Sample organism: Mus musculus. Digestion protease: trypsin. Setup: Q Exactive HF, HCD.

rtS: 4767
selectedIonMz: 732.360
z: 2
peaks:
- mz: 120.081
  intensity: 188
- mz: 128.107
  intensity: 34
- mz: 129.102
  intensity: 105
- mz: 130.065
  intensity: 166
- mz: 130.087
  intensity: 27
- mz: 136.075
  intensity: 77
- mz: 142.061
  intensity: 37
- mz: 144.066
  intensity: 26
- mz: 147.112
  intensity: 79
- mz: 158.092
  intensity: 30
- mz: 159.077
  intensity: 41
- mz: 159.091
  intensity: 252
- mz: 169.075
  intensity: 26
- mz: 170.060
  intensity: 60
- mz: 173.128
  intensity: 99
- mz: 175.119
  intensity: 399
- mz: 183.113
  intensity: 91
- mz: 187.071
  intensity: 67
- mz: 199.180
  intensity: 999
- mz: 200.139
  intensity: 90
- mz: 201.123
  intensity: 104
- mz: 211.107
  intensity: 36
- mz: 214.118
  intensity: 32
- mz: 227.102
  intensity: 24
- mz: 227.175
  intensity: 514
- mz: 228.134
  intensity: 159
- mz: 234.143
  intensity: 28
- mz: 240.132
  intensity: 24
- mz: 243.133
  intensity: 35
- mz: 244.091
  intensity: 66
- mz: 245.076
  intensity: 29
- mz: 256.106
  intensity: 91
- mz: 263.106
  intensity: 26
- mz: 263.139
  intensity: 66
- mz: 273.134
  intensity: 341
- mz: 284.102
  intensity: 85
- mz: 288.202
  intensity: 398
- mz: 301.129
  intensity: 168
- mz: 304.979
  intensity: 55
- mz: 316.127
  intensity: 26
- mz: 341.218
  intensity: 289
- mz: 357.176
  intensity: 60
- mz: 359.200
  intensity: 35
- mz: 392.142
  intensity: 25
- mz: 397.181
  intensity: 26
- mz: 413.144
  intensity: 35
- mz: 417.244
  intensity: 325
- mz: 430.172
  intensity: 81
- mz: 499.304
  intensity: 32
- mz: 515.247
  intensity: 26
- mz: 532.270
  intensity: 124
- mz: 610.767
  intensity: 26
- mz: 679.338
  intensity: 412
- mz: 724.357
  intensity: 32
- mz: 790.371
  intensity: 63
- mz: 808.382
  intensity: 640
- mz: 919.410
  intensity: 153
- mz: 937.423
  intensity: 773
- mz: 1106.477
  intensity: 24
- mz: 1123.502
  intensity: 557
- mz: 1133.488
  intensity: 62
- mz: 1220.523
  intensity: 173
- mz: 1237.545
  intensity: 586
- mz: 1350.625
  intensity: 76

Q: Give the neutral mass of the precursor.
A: Evaluating 2 × (m/z − 1.00728) gives 1462.705 Da.

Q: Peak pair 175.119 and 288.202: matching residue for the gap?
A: The peaks are 113.083 apart, matching leucine or isoleucine (L/I) with residue mass 113.084.

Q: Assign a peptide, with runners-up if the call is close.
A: LLNWEEFDELR
Confidence: near certain
Also possible: none found

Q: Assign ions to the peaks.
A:
ion	m/z
immonium F	120.081
y(1)-NH3	158.092
immonium W	159.091
y(1)	175.119
a(2)	199.180
internal LN-CO	200.139
b(2)	227.175
internal LN	228.134
internal EL	243.133
internal DE	245.076
internal NW-CO	273.134
y(2)	288.202
internal NW	301.129
internal WE	316.127
b(3)	341.218
internal EFD	392.142
y(3)	417.244
internal NWE	430.172
y(4)-NH3	515.247
y(4)	532.270
y(9)-NH3^2	610.767
y(5)	679.338
y(6)-H2O	790.371
y(6)	808.382
y(7)-H2O	919.410
y(7)	937.423
y(8)-NH3	1106.477
y(8)	1123.502
y(9)-NH3	1220.523
y(9)	1237.545
y(10)	1350.625

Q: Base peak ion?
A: m/z 199.180 is labelled a(2), which refers to the first 2 residues (LL), charge 1+, minus CO.

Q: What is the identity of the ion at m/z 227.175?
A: That peak, m/z 227.175, is b(2): the first 2 residues (LL), charge 1+.

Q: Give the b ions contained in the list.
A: b2 and b3.

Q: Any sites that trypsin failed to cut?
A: Zero.